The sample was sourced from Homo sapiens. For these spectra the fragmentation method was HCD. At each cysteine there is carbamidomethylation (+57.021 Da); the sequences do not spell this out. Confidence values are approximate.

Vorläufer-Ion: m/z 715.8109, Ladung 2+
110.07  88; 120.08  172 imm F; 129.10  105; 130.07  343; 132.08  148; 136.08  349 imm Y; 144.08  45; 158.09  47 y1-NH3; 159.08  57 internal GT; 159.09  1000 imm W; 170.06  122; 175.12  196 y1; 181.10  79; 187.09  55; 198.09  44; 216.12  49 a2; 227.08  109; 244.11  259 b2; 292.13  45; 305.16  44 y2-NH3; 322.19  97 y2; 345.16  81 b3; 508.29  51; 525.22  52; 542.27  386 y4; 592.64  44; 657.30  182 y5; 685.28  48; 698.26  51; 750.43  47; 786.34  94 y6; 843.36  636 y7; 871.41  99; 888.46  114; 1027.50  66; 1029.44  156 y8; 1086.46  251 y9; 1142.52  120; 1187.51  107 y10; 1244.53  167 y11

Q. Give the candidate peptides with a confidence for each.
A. WGTGWGEN(deam)GYFR [0.99]